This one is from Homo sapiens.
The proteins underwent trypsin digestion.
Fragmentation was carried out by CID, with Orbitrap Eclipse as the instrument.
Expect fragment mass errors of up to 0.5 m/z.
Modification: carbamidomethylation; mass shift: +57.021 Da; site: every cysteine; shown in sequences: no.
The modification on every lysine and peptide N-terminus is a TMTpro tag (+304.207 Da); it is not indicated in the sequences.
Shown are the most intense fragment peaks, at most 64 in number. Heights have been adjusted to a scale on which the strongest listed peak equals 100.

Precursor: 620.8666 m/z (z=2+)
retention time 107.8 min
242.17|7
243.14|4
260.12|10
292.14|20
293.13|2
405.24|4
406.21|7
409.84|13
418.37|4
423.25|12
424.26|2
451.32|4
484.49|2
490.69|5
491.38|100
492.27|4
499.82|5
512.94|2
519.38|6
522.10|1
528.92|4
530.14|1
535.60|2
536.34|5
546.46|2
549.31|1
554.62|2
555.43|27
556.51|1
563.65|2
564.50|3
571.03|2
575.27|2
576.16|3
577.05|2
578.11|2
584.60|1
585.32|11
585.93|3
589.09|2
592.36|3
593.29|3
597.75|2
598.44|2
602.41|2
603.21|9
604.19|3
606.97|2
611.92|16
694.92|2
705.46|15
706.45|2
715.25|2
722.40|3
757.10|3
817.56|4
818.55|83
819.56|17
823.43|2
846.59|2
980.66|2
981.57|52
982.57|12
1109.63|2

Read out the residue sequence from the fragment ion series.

From precursor m/z 620.8666 and charge 2+, the neutral mass comes to 1239.719 Da.

Starting from water plus a proton (19.018), the y series reads from the C-terminus:
y2 260.12: +241.10 = a gap that fits L/I + Q (order open)
y3 423.25: +163.13 = Y
y4 536.34: +113.09 = L/I
y5 722.40: +186.06 = W
Remaining mass between the last y ion and MH+: 518.33 = a gap that fits D + V, or L/I + T, after taking off the terminal +304.21 (order open)

b series, reading in from the N-terminus, initial value a proton (1.007):
b1 418.37: +417.36 = L/I with the terminal +304.21
b2 519.38: +101.01 = T
b3 705.46: +186.08 = W
b4 818.55: +113.09 = L/I
b5 981.57: +163.02 = Y
b6 1109.63: +128.06 = Q
(MH+ - H2O) less the final b ion: 113.09 = L/I

It matches LTWLYQL, which is 1239.719 Da by calculation. The masses do not tell L from I, so that choice is not read from the ladders.

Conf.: confident, 99%
Annotated peaks:
242.17 y2-H2O
260.12 y2
405.24 y3-H2O
406.21 y3-NH3
418.37 b1
423.25 y3
424.26 y3 13C
491.38 a2
519.38 b2
536.34 y4
611.92 precursor-H2O++
705.46 b3
706.45 b3 13C
722.40 y5
818.55 b4
819.56 b4 13C
981.57 b5
982.57 b5 13C
1109.63 b6